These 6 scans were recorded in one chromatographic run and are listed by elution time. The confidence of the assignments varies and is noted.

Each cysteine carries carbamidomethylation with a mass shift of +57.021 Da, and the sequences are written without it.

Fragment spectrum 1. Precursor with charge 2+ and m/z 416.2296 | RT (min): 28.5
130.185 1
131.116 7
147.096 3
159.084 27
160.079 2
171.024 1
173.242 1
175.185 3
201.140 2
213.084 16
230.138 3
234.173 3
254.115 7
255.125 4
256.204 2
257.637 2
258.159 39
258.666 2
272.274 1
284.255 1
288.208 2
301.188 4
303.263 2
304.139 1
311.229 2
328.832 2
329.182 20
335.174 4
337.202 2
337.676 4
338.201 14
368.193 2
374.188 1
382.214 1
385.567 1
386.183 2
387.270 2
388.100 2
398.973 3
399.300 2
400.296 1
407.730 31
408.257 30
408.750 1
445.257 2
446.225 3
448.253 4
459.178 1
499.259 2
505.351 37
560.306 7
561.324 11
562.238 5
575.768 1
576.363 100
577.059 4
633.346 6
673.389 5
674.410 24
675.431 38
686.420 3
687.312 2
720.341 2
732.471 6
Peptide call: GTVAAEVGK (confidence 40%)
Identified fragments: 301.188 is a4; 329.182 is b4; 337.202 is y7^2; 382.214 is b5-H2O; 407.730 is precursor-NH3^2; 673.389 is y7

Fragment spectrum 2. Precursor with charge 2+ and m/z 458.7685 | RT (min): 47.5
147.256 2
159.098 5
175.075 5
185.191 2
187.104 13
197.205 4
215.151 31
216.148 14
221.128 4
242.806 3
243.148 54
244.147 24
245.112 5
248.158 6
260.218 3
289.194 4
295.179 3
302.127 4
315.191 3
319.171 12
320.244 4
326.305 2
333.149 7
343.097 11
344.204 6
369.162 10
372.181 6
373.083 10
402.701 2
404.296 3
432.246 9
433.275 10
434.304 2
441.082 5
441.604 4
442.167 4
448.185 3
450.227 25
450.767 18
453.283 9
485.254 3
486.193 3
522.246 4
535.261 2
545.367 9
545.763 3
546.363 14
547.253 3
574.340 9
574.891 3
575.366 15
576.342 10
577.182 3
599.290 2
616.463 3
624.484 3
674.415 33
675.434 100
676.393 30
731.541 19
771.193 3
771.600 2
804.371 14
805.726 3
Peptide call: LEEIIATK (confidence 90%)
PTMs: none; Monoisotopic mass: 915.5277 Da; Bonds covered: 4 of 7; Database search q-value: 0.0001; Organism: Prymnesium parvum
Identified fragments: 248.158 is y2; 372.181 is b3; 485.254 is b4; 545.367 is y5; 674.415 is y6

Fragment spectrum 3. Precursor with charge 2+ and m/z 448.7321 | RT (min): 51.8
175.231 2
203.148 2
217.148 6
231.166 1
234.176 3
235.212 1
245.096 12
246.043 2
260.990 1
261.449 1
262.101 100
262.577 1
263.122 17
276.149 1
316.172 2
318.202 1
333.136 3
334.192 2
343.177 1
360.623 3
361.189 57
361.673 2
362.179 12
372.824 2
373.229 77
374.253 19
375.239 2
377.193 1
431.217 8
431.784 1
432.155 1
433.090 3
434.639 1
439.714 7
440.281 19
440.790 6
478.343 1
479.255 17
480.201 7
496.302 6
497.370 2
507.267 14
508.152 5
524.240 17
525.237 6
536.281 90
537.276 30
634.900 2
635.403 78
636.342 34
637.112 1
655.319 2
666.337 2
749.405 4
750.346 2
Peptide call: FNVYPTR (confidence 90%)
PTMs: none; Monoisotopic mass: 895.4552 Da; Bonds covered: 3 of 6; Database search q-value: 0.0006; Organism: Prymnesium parvum
Identified fragments: 245.096 is b2-NH3; 343.177 is b3-H2O; 361.189 is b3; 362.179 is internal-YPT; 373.229 is y3; 439.714 is precursor-H2O^2; 524.240 is b4; 525.237 is b4 M+1; 536.281 is y4; 537.276 is y4 M+1; 749.405 is y6

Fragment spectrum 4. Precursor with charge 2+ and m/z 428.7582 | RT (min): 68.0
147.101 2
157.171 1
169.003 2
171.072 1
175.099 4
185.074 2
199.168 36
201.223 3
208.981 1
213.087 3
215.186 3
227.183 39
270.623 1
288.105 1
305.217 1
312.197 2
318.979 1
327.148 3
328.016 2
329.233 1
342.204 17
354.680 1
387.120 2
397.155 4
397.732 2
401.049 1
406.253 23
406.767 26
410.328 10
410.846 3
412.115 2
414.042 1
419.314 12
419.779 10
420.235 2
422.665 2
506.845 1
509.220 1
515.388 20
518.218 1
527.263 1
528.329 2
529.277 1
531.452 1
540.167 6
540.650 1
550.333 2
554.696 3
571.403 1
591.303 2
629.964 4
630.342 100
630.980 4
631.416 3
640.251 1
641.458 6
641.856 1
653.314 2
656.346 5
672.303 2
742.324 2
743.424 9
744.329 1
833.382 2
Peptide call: LLDPLTGK (confidence 30%)
Identified fragments: 227.183 is b2; 312.197 is internal-PLT; 342.204 is b3; 420.235 is precursor-NH3^2; 630.342 is y6; 743.424 is y7

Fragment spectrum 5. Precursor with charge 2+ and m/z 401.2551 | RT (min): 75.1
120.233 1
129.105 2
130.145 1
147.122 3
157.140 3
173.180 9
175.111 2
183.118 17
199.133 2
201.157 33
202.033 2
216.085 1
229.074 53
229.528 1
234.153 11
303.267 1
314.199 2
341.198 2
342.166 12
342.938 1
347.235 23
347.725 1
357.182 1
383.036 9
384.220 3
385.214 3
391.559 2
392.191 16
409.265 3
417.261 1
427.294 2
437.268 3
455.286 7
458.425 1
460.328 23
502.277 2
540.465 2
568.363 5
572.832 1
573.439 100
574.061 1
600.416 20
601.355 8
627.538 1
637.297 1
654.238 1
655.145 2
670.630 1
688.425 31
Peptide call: LDLLLSK (confidence 80%)
Identified fragments: 129.105 is y1-H2O; 234.153 is y2; 314.199 is a3; 347.235 is y3; 427.294 is a4; 437.268 is b4-H2O; 455.286 is b4; 460.328 is y4; 568.363 is b5; 688.425 is y6

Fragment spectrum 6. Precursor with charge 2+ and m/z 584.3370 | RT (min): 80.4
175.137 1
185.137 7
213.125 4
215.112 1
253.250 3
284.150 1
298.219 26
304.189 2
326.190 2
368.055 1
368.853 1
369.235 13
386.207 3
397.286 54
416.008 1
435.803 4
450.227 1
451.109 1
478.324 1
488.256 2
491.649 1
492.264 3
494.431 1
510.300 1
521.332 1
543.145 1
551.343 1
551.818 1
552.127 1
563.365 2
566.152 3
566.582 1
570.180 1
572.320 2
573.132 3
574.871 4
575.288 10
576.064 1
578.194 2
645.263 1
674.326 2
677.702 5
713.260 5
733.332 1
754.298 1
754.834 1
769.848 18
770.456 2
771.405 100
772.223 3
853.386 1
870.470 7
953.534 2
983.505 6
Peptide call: ALLVPGEAELR (confidence 95%)
PTMs: none; Monoisotopic mass: 1166.6659 Da; Bonds covered: 5 of 10; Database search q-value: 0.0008; Organism: Prymnesium parvum
Identified fragments: 298.219 is b3; 386.207 is y7^2; 397.286 is b4; 492.264 is y9^2; 551.343 is b6; 674.326 is y6; 771.405 is y7; 870.470 is y8

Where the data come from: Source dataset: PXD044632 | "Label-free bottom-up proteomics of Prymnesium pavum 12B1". The sample comes from Prymnesium parvum. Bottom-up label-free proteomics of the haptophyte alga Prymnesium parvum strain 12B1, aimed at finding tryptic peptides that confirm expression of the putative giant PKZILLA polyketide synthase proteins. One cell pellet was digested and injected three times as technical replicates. Experimental condition: strain: 12B1; material: lyophilized cell pellet; extract: tryptic peptides (urea/SDS lysate). Proteins were digested with trypsin. Instrument: Orbitrap Fusion; fragmentation: CID.